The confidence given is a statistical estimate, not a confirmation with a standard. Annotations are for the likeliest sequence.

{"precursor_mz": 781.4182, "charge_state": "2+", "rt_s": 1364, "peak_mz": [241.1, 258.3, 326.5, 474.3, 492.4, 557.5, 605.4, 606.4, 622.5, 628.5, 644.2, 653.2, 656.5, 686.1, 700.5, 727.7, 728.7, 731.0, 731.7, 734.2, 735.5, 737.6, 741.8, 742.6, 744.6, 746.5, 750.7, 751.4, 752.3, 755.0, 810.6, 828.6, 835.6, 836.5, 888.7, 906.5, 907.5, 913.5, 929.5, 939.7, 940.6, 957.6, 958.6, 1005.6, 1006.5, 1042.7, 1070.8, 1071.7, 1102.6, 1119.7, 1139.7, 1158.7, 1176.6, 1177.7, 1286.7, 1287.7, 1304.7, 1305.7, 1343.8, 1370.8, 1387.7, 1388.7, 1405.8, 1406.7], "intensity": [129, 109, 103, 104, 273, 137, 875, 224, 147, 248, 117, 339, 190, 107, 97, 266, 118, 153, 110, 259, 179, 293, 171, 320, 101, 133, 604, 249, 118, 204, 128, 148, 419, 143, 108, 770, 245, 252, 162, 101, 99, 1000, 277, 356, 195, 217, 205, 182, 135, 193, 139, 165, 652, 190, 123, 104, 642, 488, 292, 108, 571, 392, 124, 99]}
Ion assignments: 492.4 (y(4)), 605.4 (y(5) +I), 734.2 (y(6) +E), 835.6 (y(7) +T), 906.5 (y(8) +A), 1005.6 (y(9) +V), 1119.7 (y(10) +N), 1176.6 (y(11) +G), 1304.7 (y(12) +K), 653.2 (y(12)(2+)), 731.0 (y(13)(2+) +R), 258.3 (b(2) +TR), 557.5 (b(5) +KGN), 656.5 (b(6) +V), 727.7 (b(7) +A), 828.6 (b(8) +T), 957.6 (b(9) +E), 1070.8 (b(10) +I), 1387.7 (b(13) +STE), 474.3 (y(4)-H2O), 1102.6 (y(10)-NH3), 1158.7 (y(11)-H2O), 1286.7 (y(12)-H2O), 241.1 (b(2)-NH3), 810.6 (b(8)-H2O), 939.7 (b(9)-H2O), 1139.7 (b(11)-H2O), 1370.8 (b(13)-NH3), 628.5 (a(6)), 606.4 (y(5) isotope), 728.7 (b(7) isotope), 836.5 (y(7) isotope), 907.5 (y(8) isotope), 958.6 (b(9) isotope), 1006.5 (y(9) isotope), 1177.7 (y(11) isotope), 1287.7 (y(12)-H2O isotope), 1305.7 (y(12) isotope), 1388.7 (b(13) isotope)
Assignment: TRKGNVATEISTER
Confidence in the match: confident
Other possibilities: none close
Elemental formula: C63H112N22O24; Monoisotopic mass: 1560.8220 Da; Error: -0.1 ppm; Cleavages seen: 11 of 13; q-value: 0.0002; From protein: Apolipoprotein B-100 (APOB, P04114); Position in protein: 194-207; Organism: Homo sapiens; Observed mass: 1560.822 Da; Residues whose order the peaks leave open: S11-E13

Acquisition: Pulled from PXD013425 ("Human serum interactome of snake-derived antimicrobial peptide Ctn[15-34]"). The sample was sourced from Homo sapiens. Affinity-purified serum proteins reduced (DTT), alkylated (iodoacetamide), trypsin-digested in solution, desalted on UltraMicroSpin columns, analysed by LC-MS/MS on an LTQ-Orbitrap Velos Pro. Digest: trypsin. The instrument in this experiment was LTQ Orbitrap Velos; ions were fragmented by CID. Fragments were measured at unit resolution, so match them within 0.5 m/z.